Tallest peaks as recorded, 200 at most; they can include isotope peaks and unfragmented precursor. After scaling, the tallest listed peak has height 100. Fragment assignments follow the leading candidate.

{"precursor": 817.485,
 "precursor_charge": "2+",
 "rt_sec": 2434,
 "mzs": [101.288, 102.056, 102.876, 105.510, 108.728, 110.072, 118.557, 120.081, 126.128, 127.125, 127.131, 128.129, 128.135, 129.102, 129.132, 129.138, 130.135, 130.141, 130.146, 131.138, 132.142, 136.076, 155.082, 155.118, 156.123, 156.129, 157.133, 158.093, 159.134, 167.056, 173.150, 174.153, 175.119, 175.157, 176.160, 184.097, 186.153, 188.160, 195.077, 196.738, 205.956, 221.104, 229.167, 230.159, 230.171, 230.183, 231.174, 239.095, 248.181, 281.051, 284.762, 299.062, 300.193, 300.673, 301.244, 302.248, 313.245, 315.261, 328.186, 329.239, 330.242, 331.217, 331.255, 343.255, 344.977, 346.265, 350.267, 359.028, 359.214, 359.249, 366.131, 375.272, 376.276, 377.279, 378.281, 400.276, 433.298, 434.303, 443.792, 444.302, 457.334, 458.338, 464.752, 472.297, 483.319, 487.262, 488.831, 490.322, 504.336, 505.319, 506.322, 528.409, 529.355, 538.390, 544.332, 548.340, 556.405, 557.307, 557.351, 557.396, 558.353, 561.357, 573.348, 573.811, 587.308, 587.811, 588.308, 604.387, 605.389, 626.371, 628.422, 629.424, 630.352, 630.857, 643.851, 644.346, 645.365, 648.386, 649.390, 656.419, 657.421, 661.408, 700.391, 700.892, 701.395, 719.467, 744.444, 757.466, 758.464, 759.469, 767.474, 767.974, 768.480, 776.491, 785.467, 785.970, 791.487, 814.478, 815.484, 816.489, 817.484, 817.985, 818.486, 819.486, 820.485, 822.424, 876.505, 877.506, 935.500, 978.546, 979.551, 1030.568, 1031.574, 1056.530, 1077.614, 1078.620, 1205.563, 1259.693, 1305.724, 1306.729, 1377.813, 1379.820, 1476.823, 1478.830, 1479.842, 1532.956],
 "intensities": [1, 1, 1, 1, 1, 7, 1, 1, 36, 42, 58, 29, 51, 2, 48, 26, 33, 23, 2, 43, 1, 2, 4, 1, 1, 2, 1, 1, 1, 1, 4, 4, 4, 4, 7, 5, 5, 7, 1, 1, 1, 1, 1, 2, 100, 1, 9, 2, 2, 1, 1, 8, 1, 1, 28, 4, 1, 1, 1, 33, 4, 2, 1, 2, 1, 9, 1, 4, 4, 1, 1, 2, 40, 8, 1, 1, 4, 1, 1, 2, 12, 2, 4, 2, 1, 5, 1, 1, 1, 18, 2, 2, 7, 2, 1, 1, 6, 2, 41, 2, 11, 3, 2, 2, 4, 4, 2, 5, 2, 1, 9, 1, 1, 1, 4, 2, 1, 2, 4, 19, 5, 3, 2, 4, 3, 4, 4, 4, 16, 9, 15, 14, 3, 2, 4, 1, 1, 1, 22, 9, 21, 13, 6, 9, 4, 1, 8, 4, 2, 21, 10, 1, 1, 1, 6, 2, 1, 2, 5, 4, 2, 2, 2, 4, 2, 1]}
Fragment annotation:
y1 +K[TMT6plex]: 376.276
y2 +E: 505.319
y3 +V: 604.387
y4 +G: 661.408
y5 +P: 758.464
y6 +G: 815.484
y7 +Y: 978.546
y8 +V: 1077.614
y9 +K[Succinyl]: 1305.724
b1 +[TMT6plex]-V: 329.239
b2 +K[Succinyl]: 557.351
b3 +V: 656.419
b4 +Y: 819.486
b5 +G: 876.505
b7 +PG: 1030.568
y1-NH3: 359.249
a1: 301.244
a2: 529.355
a3: 628.422
a4: 791.487
precursor++: 817.484
internal GP: 155.082
internal K[Succinyl]V-CO: 300.193
internal K[Succinyl]V: 328.186
immonium E: 102.056
immonium Y: 136.076
whole tag: 230.171
tag reporter: 126.128
tag reporter: 127.125
tag reporter: 127.131
tag reporter: 128.129
tag reporter: 128.135
tag reporter: 129.132
tag reporter: 129.138
tag reporter: 130.135
tag reporter: 130.141
tag reporter: 130.146
tag reporter: 131.138
tag reporter isotope: 132.142
whole tag isotope: 231.174
a1 isotope: 302.248
b1 isotope: 330.242
y1 isotope: 377.279
y1 2nd isotope: 378.281
y2 isotope: 506.322
b2 isotope: 558.353
y3 isotope: 605.389
a3 isotope: 629.424
b3 isotope: 657.421
y5 isotope: 759.469
y6 isotope: 816.489
precursor++ isotope: 817.985
precursor++ 2nd isotope: 818.486
b4 isotope: 820.485
b5 isotope: 877.506
y7 isotope: 979.551
b7 isotope: 1031.574
y8 isotope: 1078.620
y9 isotope: 1306.729
Peptide call: [TMT6plex]-VK[Succinyl]VYGPGVEK[TMT6plex] [0.90]
Mods: a TMT 6/10/11-plex tag on the N-terminus, succinylation on K2 and a TMT 6/10/11-plex tag on K10; Molecular formula: C70[13C]8H126N14[15N]2O21; Theoretical neutral mass: 1632.9493 Da; Intensity explained: 77%; Bond coverage: 9 of 9; Protein: Filamin-C (Flnc, Q8VHX6); Protein positions: 768-777; Organism: Mus musculus

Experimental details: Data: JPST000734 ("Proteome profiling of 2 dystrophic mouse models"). Sample origin: Mus musculus. Sample details: strain: C57BL/6 background; material: tibialis anterior muscle; health: mixed: healthy and Duchenne muscular dystrophy models; time: 80 weeks of age; multiplexed genotypes: wild type, mdx, mdx52 (3 mice each); fraction: IEF fraction 57. The proteins had been digested by trypsin. The mass spectrometer used was Q Exactive, with HCD as the fragmentation method.